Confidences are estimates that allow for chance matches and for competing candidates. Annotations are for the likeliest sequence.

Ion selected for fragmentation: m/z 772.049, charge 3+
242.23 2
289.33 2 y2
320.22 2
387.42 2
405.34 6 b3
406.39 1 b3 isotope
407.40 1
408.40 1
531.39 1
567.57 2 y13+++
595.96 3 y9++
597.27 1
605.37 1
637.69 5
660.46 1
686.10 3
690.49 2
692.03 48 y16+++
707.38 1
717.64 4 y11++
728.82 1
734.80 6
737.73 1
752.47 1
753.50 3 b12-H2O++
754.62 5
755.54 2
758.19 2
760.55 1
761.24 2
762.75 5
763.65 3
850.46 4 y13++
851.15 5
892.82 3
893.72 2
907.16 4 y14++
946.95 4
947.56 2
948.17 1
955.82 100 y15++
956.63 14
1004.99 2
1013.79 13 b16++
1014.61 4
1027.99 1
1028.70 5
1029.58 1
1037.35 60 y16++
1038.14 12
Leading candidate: LKYPLHENERENMEIENR (confidence 99%)
Mods: none; Molecular formula: C98H156N30O33S; Monoisotopic mass: 2313.1172 Da; Intensity explained: 70%; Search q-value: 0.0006; Precursor neutral mass: 2313.125 Da; Residues whose order the peaks leave open: L1-K2, H6-E7, N8-E9, R10-E16, N17-R18

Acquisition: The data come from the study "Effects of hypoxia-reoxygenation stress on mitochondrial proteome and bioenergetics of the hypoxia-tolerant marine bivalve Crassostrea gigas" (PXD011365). Organism(s): Magallana gigas. Sample details: material: gill mitochondria. The protein sample was treated with trypsin for digestion. Fragmentation technique: CID. MS2 resolution: low (0.5 m/z tolerance).